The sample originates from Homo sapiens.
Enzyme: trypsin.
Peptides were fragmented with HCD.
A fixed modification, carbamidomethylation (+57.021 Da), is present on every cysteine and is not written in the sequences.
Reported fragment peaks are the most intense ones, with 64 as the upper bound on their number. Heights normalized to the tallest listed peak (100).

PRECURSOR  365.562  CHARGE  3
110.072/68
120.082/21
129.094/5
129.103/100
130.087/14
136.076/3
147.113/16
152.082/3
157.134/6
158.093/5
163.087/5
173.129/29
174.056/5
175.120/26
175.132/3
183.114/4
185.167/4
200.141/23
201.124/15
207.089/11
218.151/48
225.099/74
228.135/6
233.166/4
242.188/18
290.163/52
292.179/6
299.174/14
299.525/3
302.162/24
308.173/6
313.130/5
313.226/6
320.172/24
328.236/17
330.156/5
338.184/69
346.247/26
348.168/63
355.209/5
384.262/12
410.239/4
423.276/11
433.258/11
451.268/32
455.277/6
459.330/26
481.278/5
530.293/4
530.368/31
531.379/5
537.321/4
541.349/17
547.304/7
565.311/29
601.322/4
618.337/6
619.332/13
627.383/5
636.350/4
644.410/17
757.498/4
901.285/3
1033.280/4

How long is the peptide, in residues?
A total of 10 residues.

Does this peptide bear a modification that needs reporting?
Nope.

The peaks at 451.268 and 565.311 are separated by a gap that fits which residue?
Peak-to-peak difference 114.043; matches asparagine (N), residue mass 114.043.

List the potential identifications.
HSIINALKAK [near certain]

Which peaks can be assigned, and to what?
ion	m/z
y1	147.113
y2	218.151
y3	346.247
y4	459.330
y5	530.368
y6	644.410
y7	757.498
b2	225.099
b3	338.184
b4	451.268
b5	565.311
b6	636.350
y1-H2O	129.103
y1-NH3	130.087
y2-H2O	200.141
y2-NH3	201.124
y3-H2O	328.236
y6-NH3	627.383
b2-H2O	207.089
b3-H2O	320.172
b4-H2O	433.258
b5-H2O	547.304
b6-H2O	618.337
a4	423.276
internal IN	228.135
internal LK	242.188
internal INA	299.174
internal ALK	313.226
internal ALKA	384.262
immonium H	110.072